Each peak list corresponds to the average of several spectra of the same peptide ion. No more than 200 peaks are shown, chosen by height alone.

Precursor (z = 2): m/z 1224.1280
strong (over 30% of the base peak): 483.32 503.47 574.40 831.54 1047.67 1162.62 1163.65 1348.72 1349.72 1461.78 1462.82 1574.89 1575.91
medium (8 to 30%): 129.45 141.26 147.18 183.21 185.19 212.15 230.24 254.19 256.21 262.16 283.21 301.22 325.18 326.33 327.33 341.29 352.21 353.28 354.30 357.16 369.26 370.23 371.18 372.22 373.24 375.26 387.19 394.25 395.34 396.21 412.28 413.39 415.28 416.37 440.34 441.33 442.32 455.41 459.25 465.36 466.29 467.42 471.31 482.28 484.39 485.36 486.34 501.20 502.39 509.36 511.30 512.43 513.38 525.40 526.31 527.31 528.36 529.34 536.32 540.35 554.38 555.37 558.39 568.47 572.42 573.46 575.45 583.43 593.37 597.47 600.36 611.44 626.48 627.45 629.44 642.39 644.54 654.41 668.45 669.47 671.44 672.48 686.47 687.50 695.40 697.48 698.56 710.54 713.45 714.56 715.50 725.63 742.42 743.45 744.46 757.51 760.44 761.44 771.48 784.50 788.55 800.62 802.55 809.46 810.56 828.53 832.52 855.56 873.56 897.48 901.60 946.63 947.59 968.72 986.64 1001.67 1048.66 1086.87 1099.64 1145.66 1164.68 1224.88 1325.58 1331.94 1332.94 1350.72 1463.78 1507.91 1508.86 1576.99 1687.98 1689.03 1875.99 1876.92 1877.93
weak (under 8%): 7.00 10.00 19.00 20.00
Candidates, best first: {"ASAAASLGMILLWDTDSGLAQLDK": 0.99}
Mods: none | Monoisotopic mass: 2446.2414 Da | Explained intensity: 49%
Labelled peaks:
y1	147.18
y2	262.16
y3	375.26
y4	503.47
y5	574.40
y6	687.50
y7	744.46
y8	831.54
y9	946.63
y10	1047.67
y11	1162.62
y12	1348.72
y13	1461.78
y14	1574.89
y15	1687.98
y17	1875.99
b3	230.24
b4	301.22
b5	372.22
b6	459.25
b7	572.42
b8	629.44
b9	760.44
b10	873.56
b11	986.64
b12	1099.64
y4-NH3	486.34
b3-H2O	212.15
b4-H2O	283.21
b5-H2O	354.30
b6-H2O	441.33
b7-H2O	554.38
b8-H2O	611.44
b9-H2O	742.42
b10-H2O	855.56
y5 isotope	575.45
b9-H2O isotope	743.45
b9 isotope	761.44
y8 isotope	832.52
y10 isotope	1048.66
y11 isotope	1163.65
y12 isotope	1349.72
y13 isotope	1462.82
y14 isotope	1575.91
y15 isotope	1689.03
y17 isotope	1876.92

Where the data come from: The material is from Zea mays. Spectra were acquired by HCD fragmentation. Expect fragment mass errors of up to 0.5 m/z.